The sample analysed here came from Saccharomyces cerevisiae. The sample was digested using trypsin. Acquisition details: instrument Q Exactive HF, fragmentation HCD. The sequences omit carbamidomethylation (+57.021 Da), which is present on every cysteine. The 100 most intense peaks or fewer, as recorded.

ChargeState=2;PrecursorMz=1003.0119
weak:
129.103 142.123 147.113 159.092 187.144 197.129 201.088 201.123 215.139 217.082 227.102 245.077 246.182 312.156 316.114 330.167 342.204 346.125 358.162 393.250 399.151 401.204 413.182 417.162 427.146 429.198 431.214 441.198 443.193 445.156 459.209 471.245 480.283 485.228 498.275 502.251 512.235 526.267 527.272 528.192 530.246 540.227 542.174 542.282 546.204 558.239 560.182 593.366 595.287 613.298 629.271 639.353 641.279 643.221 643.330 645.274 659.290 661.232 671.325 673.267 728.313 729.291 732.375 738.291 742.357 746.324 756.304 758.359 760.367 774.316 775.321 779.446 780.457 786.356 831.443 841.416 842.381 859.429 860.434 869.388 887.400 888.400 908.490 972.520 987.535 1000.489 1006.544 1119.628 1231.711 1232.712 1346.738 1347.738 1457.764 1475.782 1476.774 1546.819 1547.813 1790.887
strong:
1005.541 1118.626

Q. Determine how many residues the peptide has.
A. It contains 17 residues.

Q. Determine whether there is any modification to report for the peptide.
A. No modifications to list.

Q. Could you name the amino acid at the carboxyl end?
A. Lysine, symbol K.

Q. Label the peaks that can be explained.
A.
- 129.103: y1-H2O
- 147.113: y1
- 159.092: imm(W)
- 187.144: a2
- 197.129: b2-H2O
- 201.088: int. EA
- 201.123: int. LS
- 215.139: b2
- 217.082: int. TD
- 227.102: int. PE
- 245.077: int. DE
- 246.182: y2
- 312.156: b3-H2O
- 316.114: int. DEA
- 330.167: b3
- 342.204: int. DLI
- 346.125: int. TDE
- 358.162: int. EDL
- 393.250: y3
- 413.182: int. PEW
- 417.162: int. TDEA
- 429.198: int. AEDL
- 431.214: a4
- 441.198: b4-H2O
- 445.156: int. DEAE
- 459.209: b4
- 471.245: int. EDLI
- 480.283: y4
- 502.251: a5
- 512.235: b5-H2O
- 526.267: int. IPEW
- 527.272: int. IPEW M+1
- 530.246: b5
- 593.366: y5
- 613.298: int. PEWLS
- 641.279: b6-H2O
- 659.290: b6
- 746.324: a7
- 756.304: b7-H2O
- 760.367: int. PEWLSF
- 774.316: b7
- 775.321: b7 M+1
- 779.446: y6
- 780.457: y6 M+1
- 869.388: b8-H2O
- 887.400: b8
- 888.400: b8 M+1
- 908.490: y7
- 987.535: y8-H2O
- 1000.489: b9
- 1005.541: y8
- 1006.544: y8 M+1
- 1118.626: y9
- 1119.628: y9 M+1
- 1231.711: y10
- 1232.712: y10 M+1
- 1346.738: y11
- 1347.738: y11 M+1
- 1457.764: y12-H2O
- 1475.782: y12
- 1476.774: y12 M+1
- 1546.819: y13
- 1547.813: y13 M+1
- 1790.887: y15

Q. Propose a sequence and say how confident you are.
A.
1) ITDEAEDLIPEWLSFVK: 0.99

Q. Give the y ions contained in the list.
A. y1, y2, y3, y4, y5, y6, y7, y8, y9, y10, y11, y12, y13 and y15.

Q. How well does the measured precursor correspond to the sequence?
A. Since the calculated m/z is 1003.0119, the error works out to 0.0 ppm.

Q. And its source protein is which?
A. ATP-dependent molecular chaperone HSC82 (HSC82, P15108), residues 346 to 362; it is shared, with other genes numbering 1.